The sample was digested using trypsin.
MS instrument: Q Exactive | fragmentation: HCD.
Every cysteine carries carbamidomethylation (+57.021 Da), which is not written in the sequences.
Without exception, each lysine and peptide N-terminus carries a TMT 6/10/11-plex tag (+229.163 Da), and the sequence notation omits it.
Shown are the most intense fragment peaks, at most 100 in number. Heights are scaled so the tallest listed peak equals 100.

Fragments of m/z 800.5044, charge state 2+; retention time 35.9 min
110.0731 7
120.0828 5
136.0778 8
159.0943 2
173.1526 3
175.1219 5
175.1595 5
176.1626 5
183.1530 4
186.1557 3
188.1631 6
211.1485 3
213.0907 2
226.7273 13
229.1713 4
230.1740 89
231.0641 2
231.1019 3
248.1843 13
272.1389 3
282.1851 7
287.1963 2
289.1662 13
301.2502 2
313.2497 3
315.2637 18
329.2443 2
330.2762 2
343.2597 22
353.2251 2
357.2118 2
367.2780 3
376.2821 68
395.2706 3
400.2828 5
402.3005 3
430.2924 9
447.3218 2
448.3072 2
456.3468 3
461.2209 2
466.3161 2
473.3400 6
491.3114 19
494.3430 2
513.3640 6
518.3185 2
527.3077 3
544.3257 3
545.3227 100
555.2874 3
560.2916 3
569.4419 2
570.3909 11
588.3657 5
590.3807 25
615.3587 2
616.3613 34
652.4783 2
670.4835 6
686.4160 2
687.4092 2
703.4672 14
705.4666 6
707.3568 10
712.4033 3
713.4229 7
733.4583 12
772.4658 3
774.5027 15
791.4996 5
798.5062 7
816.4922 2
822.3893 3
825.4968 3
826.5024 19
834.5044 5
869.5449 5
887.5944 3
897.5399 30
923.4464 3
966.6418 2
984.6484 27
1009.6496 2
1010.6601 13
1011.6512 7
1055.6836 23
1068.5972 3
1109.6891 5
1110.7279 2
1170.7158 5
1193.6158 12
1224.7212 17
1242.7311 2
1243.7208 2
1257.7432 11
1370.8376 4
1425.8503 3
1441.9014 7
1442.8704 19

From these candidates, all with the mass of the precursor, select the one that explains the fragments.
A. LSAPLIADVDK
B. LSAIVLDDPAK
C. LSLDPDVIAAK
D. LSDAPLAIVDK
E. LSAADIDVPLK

Selected: D, LSDAPLAIVDK. Looking at matched b and y ions, we get 9 for A, 7 for B, 7 for C, 19 for D and 7 for E.

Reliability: secure
Fragment matches: 376.2821 (y1), 491.3114 (y2), 590.3807 (y3), 703.4672 (y4), 774.5027 (y5), 887.5944 (y6), 984.6484 (y7), 1055.6836 (y8), 1170.7158 (y9), 1257.7432 (y10), 343.2597 (b1), 430.2924 (b2), 545.3227 (b3), 616.3613 (b4), 713.4229 (b5), 826.5024 (b6), 897.5399 (b7), 1109.6891 (b9), 1224.7212 (b10), 966.6418 (y7-H2O), 527.3077 (b3-H2O), 315.2637 (a1), 402.3005 (a2), 588.3657 (a4), 798.5062 (a6), 869.5449 (a7), 791.4996 (parent-H2O(2+)), 183.1530 (int(PL-CO)), 211.1485 (int(PL)), 282.1851 (int(APL)), 353.2251 (int(APLA)), 395.2706 (int(PLAI)), 494.3430 (int(PLAIV)), 230.1740 (tag ion)
Probable second peptide in the scan: GILGYTEDDVVSTDFVGDNR (3+), giving 175.1219 (y1), 289.1662 (y2), 400.2828 (b2), 461.2209 (y4), 513.3640 (b3), 560.2916 (y5), 570.3909 (b4), 707.3568 (y6), 733.4583 (b5), 822.3893 (y7), 834.5044 (b6), 923.4464 (y8), 1193.6158 (b9)